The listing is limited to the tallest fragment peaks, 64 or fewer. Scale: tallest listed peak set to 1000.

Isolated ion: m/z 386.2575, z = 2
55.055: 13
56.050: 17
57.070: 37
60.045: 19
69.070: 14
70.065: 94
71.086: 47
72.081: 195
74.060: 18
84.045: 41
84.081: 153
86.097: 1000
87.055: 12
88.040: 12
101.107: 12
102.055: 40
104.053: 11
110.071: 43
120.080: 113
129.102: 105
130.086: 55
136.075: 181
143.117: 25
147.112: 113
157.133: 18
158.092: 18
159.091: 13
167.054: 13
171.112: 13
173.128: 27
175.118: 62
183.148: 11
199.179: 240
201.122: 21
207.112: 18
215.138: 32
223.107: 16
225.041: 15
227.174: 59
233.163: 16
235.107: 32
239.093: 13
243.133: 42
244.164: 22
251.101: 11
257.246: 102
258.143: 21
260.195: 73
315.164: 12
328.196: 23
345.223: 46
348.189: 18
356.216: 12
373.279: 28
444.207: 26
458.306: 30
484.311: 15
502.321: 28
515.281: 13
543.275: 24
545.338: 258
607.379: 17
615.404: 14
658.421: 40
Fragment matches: imm S = 60.05; imm L/I = 86.10; int(LG-CO) = 143.12; y1-NH3 = 158.09; int(LG) = 171.11; int(LS-CO) = 173.13; y1 = 175.12; a2 = 199.18; int(LS) = 201.12; b2 = 227.17; int(SLG) = 258.14; y3-NH3 = 328.20; y3 = 345.22; y4 = 458.31; b5 = 484.31; y5 = 545.34; y6 = 658.42
Candidates, best first:
- LLSLGLR (prob. 80%)
- LLSLIGR (prob. 15%)
Measured neutral mass: 770.500 Da
Probable co-eluting peptide: KADEVLEILK, charge 3, m/z 386.56; its peaks: y1 = 147.11; y2 = 260.20; b3 = 315.16; y3 = 373.28; b4 = 444.21; y4 = 502.32; b5 = 543.28; y5 = 615.40

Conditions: Derived from Sparus aurata. Experimental condition: material: skin mucus; treatment: hypoxia. Proteolysis was carried out with trypsin. The mass spectrometer used for acquisition was Q Exactive.